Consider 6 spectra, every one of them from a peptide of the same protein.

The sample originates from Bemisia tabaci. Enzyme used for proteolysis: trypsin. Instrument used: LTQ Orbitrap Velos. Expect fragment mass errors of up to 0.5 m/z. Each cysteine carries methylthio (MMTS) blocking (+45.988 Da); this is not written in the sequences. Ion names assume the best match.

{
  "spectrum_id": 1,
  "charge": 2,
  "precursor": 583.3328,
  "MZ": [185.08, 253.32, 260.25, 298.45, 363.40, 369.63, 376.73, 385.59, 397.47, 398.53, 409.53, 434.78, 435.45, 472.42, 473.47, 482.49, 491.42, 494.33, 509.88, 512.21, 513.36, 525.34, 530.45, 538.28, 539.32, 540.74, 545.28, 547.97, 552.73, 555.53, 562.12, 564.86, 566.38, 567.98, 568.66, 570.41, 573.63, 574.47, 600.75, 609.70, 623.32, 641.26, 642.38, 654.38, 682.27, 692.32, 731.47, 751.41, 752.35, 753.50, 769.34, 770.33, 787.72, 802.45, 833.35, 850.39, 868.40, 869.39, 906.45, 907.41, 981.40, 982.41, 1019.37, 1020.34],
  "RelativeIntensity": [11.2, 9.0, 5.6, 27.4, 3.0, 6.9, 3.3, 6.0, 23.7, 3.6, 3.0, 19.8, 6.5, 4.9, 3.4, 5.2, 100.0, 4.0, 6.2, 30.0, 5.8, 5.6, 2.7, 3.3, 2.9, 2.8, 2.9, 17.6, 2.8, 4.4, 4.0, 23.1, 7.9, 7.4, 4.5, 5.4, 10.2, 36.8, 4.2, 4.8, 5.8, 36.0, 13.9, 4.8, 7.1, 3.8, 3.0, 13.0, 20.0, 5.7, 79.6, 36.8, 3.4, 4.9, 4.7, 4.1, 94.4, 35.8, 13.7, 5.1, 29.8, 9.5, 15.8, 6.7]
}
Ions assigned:
260.25,y2
512.21,y4
641.26,y5
769.34,y6
868.40,y7
434.78,y7(2+)
981.40,y8
491.42,y8(2+)
547.97,y9(2+)
185.08,b2
525.34,b5
654.38,b6
906.45,b8
1019.37,b9
623.32,y5-18
850.39,y7-18
751.41,b7-18 or y6-18
752.35,b7-17 or y6-17
574.47,parent-18(2+)
513.36,y4 13C
642.38,y5 13C
770.33,y6 13C
869.39,y7 13C
907.41,b8 13C
982.41,y8 13C
1020.34,b9 13C
Best match: ALIVQEDHIK
P(correct): 99%

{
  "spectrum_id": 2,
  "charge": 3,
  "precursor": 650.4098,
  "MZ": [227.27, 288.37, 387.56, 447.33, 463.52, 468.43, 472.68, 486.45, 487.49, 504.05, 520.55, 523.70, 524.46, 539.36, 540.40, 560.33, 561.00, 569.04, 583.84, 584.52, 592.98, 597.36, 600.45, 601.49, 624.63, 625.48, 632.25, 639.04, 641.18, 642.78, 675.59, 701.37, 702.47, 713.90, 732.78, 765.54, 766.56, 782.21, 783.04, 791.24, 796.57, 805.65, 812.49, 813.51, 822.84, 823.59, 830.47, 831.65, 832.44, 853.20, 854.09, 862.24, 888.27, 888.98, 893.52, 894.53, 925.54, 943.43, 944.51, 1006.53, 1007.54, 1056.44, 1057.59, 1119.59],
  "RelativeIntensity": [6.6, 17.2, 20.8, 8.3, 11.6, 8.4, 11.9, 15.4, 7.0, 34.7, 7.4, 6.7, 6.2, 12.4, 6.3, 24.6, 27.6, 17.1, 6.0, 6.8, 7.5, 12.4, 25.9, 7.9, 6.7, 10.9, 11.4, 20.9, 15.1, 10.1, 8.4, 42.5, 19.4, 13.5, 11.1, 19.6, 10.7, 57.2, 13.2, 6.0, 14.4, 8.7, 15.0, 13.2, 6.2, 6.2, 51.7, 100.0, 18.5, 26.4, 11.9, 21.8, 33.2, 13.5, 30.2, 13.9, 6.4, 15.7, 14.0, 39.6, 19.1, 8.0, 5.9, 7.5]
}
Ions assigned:
288.37,y2
486.45,y4
600.45,y5
701.37,y6
830.47,y7
943.43,y8
472.68,y8(2+)
592.98,y10(2+)
805.65,y14(2+)
862.24,y15(2+)
227.27,b2
539.36,b5
765.54,b7
893.52,b8
447.33,b8(2+)
1006.53,b9
504.05,b9(2+)
1119.59,b10
560.33,b10(2+)
675.59,b12(2+)
782.21,b14(2+)
831.65,b15(2+)
888.27,b16(2+)
812.49,y7-18
925.54,y8-18
583.84,y10-18(2+)
853.20,y15-18(2+)
468.43,b4 or y4-18
732.78,b13(2+) or y13-18(2+)
601.49,y5 13C
702.47,y6 13C
766.56,b7 13C
894.53,b8 13C
1007.54,b9 13C
Best match: LILQALLQIIETNVVLR
P(correct): 99%

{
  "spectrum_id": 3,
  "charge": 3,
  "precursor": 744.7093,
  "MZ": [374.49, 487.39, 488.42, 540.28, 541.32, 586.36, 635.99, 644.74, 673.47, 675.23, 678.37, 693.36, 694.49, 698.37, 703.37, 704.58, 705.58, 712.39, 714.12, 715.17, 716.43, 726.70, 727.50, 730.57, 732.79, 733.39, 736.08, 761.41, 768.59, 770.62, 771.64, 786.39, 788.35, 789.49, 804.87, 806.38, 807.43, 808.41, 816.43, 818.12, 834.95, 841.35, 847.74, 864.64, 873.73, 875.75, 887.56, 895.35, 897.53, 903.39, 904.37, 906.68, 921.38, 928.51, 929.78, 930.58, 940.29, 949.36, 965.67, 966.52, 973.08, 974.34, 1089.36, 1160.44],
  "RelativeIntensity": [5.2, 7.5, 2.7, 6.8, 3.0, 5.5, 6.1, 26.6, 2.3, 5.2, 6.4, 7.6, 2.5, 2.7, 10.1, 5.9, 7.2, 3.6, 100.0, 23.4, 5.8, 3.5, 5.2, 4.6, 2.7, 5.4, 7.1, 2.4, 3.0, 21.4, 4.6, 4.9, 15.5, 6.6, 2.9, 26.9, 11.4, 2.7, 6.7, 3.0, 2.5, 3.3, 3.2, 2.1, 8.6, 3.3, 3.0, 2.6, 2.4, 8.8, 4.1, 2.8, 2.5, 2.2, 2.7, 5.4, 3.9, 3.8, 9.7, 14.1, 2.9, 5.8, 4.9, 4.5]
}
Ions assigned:
487.39,y4
586.36,y5
928.51,y9
714.12,y14(2+)
770.62,y15(2+)
887.56,y17(2+)
693.36,b6
806.38,b7
903.39,b8
974.34,b9
873.73,b17(2+)
965.67,b19(2+)
788.35,b7-18
488.42,y4 13C
694.49,b6 13C
789.49,b7-18 13C
807.43,b7 13C
904.37,b8 13C
Best match: LDTESFLPAENSGGVEVLAQR
P(correct): 99%

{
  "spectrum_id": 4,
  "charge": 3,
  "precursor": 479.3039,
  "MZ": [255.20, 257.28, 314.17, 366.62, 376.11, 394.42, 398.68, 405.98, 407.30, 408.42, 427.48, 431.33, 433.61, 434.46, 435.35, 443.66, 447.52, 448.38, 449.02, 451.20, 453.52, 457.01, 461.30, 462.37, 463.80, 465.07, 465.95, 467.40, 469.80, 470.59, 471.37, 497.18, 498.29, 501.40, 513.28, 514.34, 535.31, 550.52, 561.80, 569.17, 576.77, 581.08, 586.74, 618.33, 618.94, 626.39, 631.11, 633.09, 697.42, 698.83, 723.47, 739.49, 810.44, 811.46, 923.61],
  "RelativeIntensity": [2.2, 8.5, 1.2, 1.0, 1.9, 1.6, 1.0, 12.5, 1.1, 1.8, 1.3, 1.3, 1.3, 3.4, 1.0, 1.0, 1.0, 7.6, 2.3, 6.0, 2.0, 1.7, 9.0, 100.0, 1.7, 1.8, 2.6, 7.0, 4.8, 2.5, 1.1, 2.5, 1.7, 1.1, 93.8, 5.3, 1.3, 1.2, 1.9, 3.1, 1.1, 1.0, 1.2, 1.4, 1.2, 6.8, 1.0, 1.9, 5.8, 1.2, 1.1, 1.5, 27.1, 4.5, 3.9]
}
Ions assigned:
513.28,y4
257.28,y4(2+)
626.39,y5
434.46,y7(2+)
469.80,y8(2+)
697.42,b7
810.44,b8
405.98,b8(2+)
923.61,b9
462.37,b9(2+)
514.34,y4 13C
811.46,b8 13C
Best match: LSLIAAQLIPQIR
P(correct): 99%

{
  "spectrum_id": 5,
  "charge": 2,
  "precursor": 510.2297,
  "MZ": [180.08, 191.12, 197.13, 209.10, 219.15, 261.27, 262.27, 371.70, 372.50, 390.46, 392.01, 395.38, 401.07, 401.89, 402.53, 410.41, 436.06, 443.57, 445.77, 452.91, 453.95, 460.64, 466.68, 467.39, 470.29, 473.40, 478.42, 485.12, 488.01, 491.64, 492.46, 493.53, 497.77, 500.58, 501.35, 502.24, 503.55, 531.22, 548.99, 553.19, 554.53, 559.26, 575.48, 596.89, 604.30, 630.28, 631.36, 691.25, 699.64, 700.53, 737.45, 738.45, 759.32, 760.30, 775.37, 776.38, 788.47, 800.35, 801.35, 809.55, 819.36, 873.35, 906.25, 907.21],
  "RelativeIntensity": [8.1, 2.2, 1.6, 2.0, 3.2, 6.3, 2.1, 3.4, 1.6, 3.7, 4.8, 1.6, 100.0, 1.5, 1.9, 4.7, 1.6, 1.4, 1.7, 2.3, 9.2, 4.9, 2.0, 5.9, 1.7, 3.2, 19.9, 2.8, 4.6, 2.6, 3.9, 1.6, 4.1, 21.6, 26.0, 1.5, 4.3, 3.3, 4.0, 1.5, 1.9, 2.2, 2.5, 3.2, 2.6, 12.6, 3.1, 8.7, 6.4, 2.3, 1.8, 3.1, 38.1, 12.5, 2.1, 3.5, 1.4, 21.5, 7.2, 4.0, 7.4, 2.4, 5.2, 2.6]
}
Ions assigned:
467.39,y3
630.28,y4
759.32,y5
906.25,y6
453.95,y6(2+)
261.27,b2
501.35,parent-18(2+)
631.36,y4 13C
760.30,y5 13C
907.21,y6 13C
Best match: IM[+15.9949]EYYER
P(correct): 95%

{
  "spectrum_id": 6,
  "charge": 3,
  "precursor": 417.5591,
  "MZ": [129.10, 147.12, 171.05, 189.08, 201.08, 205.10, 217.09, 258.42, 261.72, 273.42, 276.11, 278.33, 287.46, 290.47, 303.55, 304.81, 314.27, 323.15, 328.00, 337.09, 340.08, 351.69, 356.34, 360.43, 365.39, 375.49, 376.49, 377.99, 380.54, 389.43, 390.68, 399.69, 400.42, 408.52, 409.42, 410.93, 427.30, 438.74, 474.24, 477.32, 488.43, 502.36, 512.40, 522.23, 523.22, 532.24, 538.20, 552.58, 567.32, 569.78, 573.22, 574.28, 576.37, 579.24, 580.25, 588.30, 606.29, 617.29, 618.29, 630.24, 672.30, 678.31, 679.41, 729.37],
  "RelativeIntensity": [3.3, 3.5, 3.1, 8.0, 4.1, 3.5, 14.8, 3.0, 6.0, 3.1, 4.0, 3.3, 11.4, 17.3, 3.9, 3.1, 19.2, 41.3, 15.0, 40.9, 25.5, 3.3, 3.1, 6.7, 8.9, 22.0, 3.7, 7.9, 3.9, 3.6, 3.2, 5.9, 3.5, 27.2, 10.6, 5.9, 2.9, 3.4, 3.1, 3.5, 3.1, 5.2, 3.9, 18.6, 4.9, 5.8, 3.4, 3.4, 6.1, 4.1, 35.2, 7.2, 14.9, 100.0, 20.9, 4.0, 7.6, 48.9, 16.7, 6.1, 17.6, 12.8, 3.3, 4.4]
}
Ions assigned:
147.12,y1
276.11,y2
522.23,y4
579.24,y5
290.47,y5(2+)
678.31,y6
576.37,y10(2+)
573.22,b5
287.46,b5(2+)
672.30,b6
337.09,b6(2+)
729.37,b7
365.39,b7(2+)
340.08,b3-17 or y6(2+)
523.22,y4 13C
574.28,b5 13C
580.25,y5 13C
679.41,y6 13C
Best match: VKESEVGFVEK
P(correct): 99%

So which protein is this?
V-type proton ATPase subunit E (BEMITA_LOCUS3515, A0A9P0EYC2).

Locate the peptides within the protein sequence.
IMEYYER (94-100), ALIVQEDHIK (124-133), LILQALLQIIETNVVLR (160-176), VKESEVGFVEK (177-187), LDTESFLPAENSGGVEVLAQR (208-228), LSLIAAQLIPQIR (241-253).

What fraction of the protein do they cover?
30%, that is 79 of 267 residues.